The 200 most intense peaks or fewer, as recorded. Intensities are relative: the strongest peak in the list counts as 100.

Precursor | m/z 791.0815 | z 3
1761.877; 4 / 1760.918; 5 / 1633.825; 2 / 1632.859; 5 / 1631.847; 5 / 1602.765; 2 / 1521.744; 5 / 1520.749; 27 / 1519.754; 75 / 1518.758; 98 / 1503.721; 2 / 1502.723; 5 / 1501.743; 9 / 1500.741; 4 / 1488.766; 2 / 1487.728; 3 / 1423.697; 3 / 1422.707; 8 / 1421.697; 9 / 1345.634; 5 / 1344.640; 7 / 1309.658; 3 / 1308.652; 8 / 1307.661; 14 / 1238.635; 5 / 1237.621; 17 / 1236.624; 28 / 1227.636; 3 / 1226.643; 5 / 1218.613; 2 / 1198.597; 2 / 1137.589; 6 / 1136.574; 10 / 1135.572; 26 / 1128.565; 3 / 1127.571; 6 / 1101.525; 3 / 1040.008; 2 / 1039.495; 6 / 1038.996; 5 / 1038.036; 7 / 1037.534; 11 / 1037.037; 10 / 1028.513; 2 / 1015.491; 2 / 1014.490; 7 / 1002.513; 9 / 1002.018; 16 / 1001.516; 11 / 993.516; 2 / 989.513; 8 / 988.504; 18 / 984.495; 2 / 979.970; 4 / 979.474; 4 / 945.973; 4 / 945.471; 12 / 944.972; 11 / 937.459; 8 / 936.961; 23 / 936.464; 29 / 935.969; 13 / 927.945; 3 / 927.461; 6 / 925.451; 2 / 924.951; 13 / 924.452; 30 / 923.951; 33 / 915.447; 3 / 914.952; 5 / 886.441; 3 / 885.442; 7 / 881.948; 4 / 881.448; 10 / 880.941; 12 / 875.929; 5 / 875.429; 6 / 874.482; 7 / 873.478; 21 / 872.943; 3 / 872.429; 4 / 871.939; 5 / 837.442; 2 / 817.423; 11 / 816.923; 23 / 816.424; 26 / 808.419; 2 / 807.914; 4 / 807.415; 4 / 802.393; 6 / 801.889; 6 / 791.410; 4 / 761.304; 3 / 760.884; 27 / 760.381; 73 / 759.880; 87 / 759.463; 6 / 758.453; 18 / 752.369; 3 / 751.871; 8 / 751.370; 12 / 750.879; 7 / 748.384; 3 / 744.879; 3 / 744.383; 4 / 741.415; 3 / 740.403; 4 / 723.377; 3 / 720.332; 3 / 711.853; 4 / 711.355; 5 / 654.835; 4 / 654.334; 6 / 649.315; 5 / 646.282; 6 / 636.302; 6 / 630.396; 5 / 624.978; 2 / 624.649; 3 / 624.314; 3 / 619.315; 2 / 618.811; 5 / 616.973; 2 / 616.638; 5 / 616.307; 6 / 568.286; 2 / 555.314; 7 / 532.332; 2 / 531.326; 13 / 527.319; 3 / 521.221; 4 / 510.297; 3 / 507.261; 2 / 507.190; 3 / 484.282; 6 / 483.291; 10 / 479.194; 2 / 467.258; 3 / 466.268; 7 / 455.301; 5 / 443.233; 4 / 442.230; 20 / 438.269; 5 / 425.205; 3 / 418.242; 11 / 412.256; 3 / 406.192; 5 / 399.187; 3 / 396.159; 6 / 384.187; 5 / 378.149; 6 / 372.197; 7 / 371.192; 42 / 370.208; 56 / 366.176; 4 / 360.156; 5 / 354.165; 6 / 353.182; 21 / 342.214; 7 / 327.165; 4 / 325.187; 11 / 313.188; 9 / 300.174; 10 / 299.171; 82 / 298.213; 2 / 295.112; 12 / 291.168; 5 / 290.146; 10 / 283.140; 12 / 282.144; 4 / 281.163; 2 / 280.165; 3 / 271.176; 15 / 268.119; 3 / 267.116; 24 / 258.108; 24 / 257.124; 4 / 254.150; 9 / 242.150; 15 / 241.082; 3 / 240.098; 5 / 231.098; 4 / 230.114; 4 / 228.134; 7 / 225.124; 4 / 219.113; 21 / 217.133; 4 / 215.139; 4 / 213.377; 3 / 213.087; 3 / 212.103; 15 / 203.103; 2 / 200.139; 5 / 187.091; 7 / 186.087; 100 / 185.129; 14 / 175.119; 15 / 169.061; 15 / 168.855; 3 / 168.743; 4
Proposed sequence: ANIAIQELPNATFDDQVLKDR
Probability: 99%
Runners-up: none found
Mods: none; Elemental formula: C103H167N29O35; Observed mass: 2370.223 Da
Assigned peaks: 175.12 y1, 290.15 y2, 418.24 y3, 531.33 y4, 630.40 y5, 758.45 y6, 873.48 y7, 988.50 y8, 1135.57 y9, 568.29 y9++, 1236.62 y10, 618.81 y10++, 1307.66 y11, 654.33 y11++, 1421.70 y12, 711.36 y12++, 1518.76 y13, 759.88 y13++, 1631.85 y14, 816.42 y14++, 880.94 y15++, 944.97 y16++, 1001.52 y17++, 1037.04 y18++, 186.09 b2, 299.17 b3, 370.21 b4, 483.29 b5, 1218.61 y10-H2O, 1500.74 y13-H2O, 1501.74 y13-NH3, 750.88 y13-H2O++, 751.37 y13-NH3++, 807.42 y14-H2O++, 807.91 y14-NH3++, 871.94 y15-H2O++, 872.43 y15-NH3++, 935.97 y16-H2O++, 936.46 y16-NH3++, 1028.51 y18-NH3++, 169.06 b2-NH3, 281.16 b3-H2O, 282.14 b3-NH3, 353.18 b4-NH3, 466.27 b5-NH3, 271.18 a3, 342.21 a4, 455.30 a5, 185.13 internal IA, 200.14 internal NI-CO, 212.10 internal PN, 228.13 internal NI, 230.11 internal QE-CO, 240.10 internal QE-H2O, 242.15 internal IQ, 258.11 internal QE, 283.14 internal PNA, 298.21 internal IAI, 313.19 internal AIQ, 325.19 internal LPN, 371.19 internal IQE, 384.19 internal PNAT, 412.26 internal NIAI, 442.23 internal AIQE, 646.28 internal PNATFD, 187.09 b2 M+1, 300.17 b3 M+1, 372.20 internal IQE M+1, 443.23 internal AIQE M+1, 532.33 y4 M+1, 619.32 y10++ M+1, 654.84 y11++ M+1, 711.85 y12++ M+1, 751.87 y13-NH3++ M+1, 752.37 y13-NH3++ M+2, 759.46 y6 M+1, 760.38 y13++ M+1, 760.88 y13++ M+2, 808.42 y14-NH3++ M+1, 816.92 y14++ M+1, 817.42 y14++ M+2, 874.48 y7 M+1, 881.45 y15++ M+1, 881.95 y15++ M+2, 936.96 y16-NH3++ M+1, 937.46 y16-NH3++ M+2, 945.47 y16++ M+1, 945.97 y16++ M+2, 989.51 y8 M+1, 1002.02 y17++ M+1, 1002.51 y17++ M+2, 1037.53 y18++ M+1, 1038.04 y18++ M+2, 1136.57 y9 M+1, 1237.62 y10 M+1, 1238.64 y10 M+2, 1422.71 y12 M+1, 1519.75 y13 M+1, 1520.75 y13 M+2, 1521.74 y13 M+3, 1632.86 y14 M+1

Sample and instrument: organism=Maribacter sp. MAR_2009_72. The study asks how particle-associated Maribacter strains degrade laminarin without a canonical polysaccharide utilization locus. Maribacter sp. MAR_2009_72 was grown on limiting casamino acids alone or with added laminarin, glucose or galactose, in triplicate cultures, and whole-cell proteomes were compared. Sample details: strain: MAR_2009_72 (DSM 29384); material: cells; medium: HaHa_100V with 0.3 g/L casamino acids; treatment: galactose; dose: 2 g/L; time: harvest at OD600 0.25. Digestion enzyme: trypsin. The instrument in this experiment was Q Exactive HF; ions were fragmented by HCD.